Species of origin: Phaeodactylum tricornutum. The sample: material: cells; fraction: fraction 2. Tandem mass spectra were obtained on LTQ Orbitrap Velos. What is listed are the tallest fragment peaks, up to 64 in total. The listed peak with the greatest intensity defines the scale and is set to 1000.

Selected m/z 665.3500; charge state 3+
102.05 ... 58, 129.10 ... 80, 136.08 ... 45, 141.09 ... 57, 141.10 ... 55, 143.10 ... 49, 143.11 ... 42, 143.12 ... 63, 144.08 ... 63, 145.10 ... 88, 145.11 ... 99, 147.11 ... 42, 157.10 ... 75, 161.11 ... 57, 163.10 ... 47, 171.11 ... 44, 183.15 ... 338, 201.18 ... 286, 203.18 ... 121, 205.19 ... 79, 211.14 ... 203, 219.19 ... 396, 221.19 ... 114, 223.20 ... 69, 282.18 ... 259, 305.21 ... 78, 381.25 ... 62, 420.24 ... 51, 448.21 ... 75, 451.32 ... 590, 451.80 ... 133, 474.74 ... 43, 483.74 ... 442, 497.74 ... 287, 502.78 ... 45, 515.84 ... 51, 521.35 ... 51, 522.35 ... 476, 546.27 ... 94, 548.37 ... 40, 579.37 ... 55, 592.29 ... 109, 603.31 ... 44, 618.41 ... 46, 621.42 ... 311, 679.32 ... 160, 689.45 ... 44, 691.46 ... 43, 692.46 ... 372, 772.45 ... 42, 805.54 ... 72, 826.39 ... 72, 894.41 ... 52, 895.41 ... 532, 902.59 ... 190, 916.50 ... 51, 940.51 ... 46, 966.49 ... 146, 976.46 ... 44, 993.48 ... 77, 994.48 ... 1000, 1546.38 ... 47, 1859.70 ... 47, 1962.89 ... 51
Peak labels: {"y1": 451.32, "y2": 522.35, "y3": 621.42, "y4": 692.46, "y5": 805.54, "y6": 902.59, "y6^2+": 451.80, "b1": 420.24, "b3": 592.29, "b4": 679.32, "b5": 826.39, "b6-H3PO4": 895.41, "b7-H3PO4": 994.48, "AV-CO internal": 143.12, "AV internal": 171.11, "PL-CO internal": 183.15, "PL internal": 211.14, "PLA internal": 282.18, "VPLA internal": 381.25, "intact tag": 305.21}
Putative peptide: [iTRAQ8plex]-DGDSFS[Phospho]VPLAVAK[iTRAQ8plex] [0.98]
Formula: C72[13C]14H141N20[15N]2O29P; Mass error: -5.1 ppm; Measured neutral mass: 1993.028 Da